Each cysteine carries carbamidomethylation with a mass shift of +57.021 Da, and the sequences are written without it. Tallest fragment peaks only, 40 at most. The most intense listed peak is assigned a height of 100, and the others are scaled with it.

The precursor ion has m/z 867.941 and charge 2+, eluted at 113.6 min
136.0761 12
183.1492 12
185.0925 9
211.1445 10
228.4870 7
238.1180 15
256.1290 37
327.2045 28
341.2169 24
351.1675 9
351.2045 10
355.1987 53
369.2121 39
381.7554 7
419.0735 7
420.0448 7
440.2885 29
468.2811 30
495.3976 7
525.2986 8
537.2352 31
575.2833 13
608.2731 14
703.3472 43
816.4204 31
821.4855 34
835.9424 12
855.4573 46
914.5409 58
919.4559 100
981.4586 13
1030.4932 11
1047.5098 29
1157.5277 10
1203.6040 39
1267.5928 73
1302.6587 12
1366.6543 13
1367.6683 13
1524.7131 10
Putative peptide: IPSAVGYQPTLAGEM[Oxidation]GK (0.99)
Chemical formula: C76H123N19O25S
Share of listed intensity explained: 77%
Bond coverage: 9 of 16
Source protein: ATP synthase subunit beta (atpD, P55988)
Protein positions: 268-284
Species: Helicobacter pylori
What each peak is: 351.17 y3, 537.24 y5, 608.27 y6, 919.46 y9, 1047.51 y10, 1267.59 y12, 1366.65 y13, 1524.71 y15, 211.14 b2, 369.21 b4, 468.28 b5, 525.30 b6, 816.42 b8, 703.35 y7-H2O, 855.46 y9-CH4SO, 1030.49 y10-NH3, 1302.66 y13-CH4SO, 351.20 b4-H2O, 1367.67 b14-NH3, 183.15 a2, 341.22 a4, 440.29 a5, 835.94 p-CH4SO^2+, 185.09 internal PS, 238.12 internal PSA-H2O, 256.13 internal PSA, 355.20 internal PSAV, 575.28 internal PSAVGY, 136.08 immonium Y

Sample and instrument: Sample conditions: organism: Helicobacter pylori. Peptides were produced with trypsin as the protease.